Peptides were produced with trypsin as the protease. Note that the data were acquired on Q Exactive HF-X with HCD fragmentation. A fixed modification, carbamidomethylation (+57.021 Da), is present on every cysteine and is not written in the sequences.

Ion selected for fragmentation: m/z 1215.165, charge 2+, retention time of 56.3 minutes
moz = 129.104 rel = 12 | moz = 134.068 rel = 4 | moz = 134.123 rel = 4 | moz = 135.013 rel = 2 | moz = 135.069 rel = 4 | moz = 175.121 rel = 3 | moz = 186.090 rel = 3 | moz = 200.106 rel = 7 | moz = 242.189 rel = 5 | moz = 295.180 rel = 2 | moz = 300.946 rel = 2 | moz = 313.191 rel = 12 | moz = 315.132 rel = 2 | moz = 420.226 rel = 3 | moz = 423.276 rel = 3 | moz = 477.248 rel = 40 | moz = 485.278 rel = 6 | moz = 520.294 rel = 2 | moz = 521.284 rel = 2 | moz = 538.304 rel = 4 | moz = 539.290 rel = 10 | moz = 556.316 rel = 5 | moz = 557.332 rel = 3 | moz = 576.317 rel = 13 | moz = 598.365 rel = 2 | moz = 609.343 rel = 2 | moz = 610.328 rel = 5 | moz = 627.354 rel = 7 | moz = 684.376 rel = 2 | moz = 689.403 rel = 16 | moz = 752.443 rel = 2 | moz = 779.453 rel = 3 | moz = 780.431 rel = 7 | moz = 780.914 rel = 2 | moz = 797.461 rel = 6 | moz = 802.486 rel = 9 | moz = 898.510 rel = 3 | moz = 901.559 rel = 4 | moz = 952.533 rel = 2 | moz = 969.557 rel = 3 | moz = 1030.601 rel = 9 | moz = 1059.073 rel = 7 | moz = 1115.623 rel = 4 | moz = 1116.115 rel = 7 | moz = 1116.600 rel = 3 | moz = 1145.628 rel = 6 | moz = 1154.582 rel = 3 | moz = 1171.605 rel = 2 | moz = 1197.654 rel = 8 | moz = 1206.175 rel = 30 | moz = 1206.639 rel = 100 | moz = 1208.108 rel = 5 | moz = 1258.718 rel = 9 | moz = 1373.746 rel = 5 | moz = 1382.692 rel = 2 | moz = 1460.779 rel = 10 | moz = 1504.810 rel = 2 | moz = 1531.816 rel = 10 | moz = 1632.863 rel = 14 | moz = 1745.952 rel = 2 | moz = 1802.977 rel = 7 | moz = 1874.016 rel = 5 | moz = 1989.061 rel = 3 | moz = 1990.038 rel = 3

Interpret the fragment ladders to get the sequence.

Precursor m/z = 1215.165, charge = 2+, neutral mass = 2428.315 Da.

y ions: C-terminus first, starting mass water plus a proton (19.018):
y1 175.121: +156.103 = R
y? 420.226: +245.105 = unidentified residues
y? 477.248: +57.022 = G
y? 576.317: +99.069 = V
y? 689.403: +113.086 = L/I
y? 802.486: +113.083 = L/I
y? 901.559: +99.073 = V
y? 1030.601: +129.042 = E
y? 1145.628: +115.027 = D
y? 1258.718: +113.090 = L/I
y? 1373.746: +115.028 = D
y? 1460.779: +87.033 = S
y? 1531.816: +71.037 = A
y? 1632.863: +101.047 = T
y? 1745.952: +113.089 = L/I
y? 1802.977: +57.025 = G
y? 1874.016: +71.039 = A
Last y -> MH+ (whole peptide): 555.31 = unidentified residues

b series, reading in from the N-terminus, initial value a proton (1.007):
b2 200.106: +199.099 = maybe A + Q; order not shown
b3 313.191: +113.085 = L/I
b5 556.316: +243.125 = maybe D + K, or R + S; order not shown
b6 627.354: +71.038 = A
b7 684.376: +57.022 = G
b8 797.461: +113.085 = L/I
b9 898.510: +101.049 = T
b10 969.557: +71.047 = A
b12 1171.605: +202.048 = maybe D + S; order not shown

Sequence with mass gaps: <199.099>L<243.125>AGLTASDLDEVLLVG<245.105>R. Read L as L or I.

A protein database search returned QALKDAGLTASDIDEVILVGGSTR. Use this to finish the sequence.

QA weighs 199.096, for the gap of 199.099.
KD weighs 243.122, for the gap of 243.125.
GST weighs 245.101, for the gap of 245.105.
Peptide mass: 2428.281 Da (calculated).

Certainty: firm
Fragment assignments:
* 175.121 = y1
* 420.226 = y4
* 477.248 = y5
* 576.317 = y6
* 689.403 = y7
* 802.486 = y8
* 901.559 = y9
* 1030.601 = y10
* 1145.628 = y11
* 1258.718 = y12
* 1373.746 = y13
* 1460.779 = y14
* 1531.816 = y15
* 1632.863 = y16
* 1745.952 = y17
* 1802.977 = y18
* 1874.016 = y19
* 1059.073 = y21^2
* 1115.623 = y22^2
* 200.106 = b2
* 313.191 = b3
* 556.316 = b5
* 627.354 = b6
* 684.376 = b7
* 797.461 = b8
* 898.510 = b9
* 969.557 = b10
* 1171.605 = b12
* 295.180 = b3-18
* 423.276 = b4-18
* 538.304 = b5-18
* 539.290 = b5-17
* 609.343 = b6-18
* 610.328 = b6-17
* 779.453 = b8-18
* 780.431 = b8-17
* 1154.582 = b12-17
* 1382.692 = b14-17
* 242.189 = int. LK
* 1116.115 = y22^2 isotope